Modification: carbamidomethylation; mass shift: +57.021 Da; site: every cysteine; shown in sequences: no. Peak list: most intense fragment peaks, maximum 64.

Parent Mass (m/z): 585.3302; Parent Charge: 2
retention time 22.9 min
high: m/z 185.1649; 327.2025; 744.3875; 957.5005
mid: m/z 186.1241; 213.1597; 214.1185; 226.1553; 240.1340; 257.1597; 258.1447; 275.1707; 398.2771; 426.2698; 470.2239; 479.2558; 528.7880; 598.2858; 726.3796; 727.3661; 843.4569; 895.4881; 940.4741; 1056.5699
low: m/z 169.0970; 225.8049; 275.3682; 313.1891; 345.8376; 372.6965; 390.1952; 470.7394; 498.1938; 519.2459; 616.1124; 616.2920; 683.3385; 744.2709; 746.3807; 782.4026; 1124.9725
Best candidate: IVNVPKEDQK (near certain, 99%)
PTMs: none; Chemical formula: C51H88N14O17; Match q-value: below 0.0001; Protein: Phosphoenolpyruvate synthase (ppsA, O67899); Residues: 280-289; Protein's organism: Aquifex aeolicus; Precursor neutral mass: 1168.646 Da; Stretches of unproven order: P5-K6, Q9-K10
Annotated peaks: 744.3875 (y6), 185.1649 (a2), 327.2025 (b3), 957.5005 (y8), 213.1597 (b2), 895.4881 (b8), 258.1447 (y2-NH3), 186.1241 (int. VN-CO), 257.1597 (y2-H2O), 214.1185 (int. VN), 275.1707 (y2), 470.2239 (int. PKED), 528.7880 (y9(2+)), 479.2558 (y8(2+)), 843.4569 (y7), 398.2771 (a4), 940.4741 (y8-NH3), 727.3661 (y6-NH3), 726.3796 (y6-H2O), 426.2698 (b4), 598.2858 (int. PKEDQ), 1056.5699 (y9), 226.1553 (int. PK), 519.2459 (y4), 390.1952 (y3), 313.1891 (int. VNV), 470.7394 (y8-NH3(2+)), 372.6965 (y6(2+))

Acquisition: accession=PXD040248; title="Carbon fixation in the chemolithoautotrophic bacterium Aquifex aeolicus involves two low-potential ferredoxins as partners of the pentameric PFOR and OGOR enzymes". The sample was prepared from Aquifex aeolicus. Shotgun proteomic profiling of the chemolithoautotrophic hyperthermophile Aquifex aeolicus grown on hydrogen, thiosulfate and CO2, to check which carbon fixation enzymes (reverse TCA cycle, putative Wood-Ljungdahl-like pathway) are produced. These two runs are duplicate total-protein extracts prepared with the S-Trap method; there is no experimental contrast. The peptides come from proteins digested with trypsin. Mass spectrometer: Q Exactive. Fragmentation method: HCD.